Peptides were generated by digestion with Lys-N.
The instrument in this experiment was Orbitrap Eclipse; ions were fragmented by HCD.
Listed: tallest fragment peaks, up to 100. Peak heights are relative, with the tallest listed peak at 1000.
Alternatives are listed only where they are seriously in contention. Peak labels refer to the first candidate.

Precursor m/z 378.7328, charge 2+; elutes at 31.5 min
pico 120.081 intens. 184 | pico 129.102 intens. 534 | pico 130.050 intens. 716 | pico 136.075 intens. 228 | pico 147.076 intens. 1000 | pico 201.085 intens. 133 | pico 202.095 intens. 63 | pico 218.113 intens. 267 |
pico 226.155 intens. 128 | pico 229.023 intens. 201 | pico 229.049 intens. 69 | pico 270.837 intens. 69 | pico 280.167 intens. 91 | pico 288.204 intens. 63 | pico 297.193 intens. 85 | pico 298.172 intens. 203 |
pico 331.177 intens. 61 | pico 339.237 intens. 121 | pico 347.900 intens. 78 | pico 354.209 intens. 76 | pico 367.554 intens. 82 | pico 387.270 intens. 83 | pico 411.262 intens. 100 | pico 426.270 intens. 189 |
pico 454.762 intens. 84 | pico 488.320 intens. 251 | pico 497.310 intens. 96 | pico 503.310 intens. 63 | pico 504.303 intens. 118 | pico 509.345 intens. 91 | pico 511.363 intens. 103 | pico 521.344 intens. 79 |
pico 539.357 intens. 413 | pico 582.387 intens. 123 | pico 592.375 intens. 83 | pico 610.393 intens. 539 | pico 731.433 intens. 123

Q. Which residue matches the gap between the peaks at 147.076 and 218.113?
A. The gap amounts to 71.037; the matching residue is alanine (A) at residue mass 71.037.

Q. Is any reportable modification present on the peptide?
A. None to report.

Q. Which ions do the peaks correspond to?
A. 130.050 -> y1-NH3, 147.076 -> y1, 201.085 -> y2-NH3, 218.113 -> y2, 226.155 -> b2, 411.262 -> int PSLL, 426.270 -> b4, 511.363 -> a5, 521.344 -> b5-H2O, 539.357 -> b5, 592.375 -> b6-H2O, 610.393 -> b6

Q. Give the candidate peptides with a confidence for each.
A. KPSLLAQ [90%]

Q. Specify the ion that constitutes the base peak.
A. The m/z 147.076 peak is y1, meaning the last residue (Q), charge 1+.

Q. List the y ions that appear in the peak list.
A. y1 and y2.

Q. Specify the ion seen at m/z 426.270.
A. That peak, m/z 426.270, is b4: the first 4 residues (KPSL), charge 1+.

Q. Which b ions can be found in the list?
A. b2, b4, b5 and b6.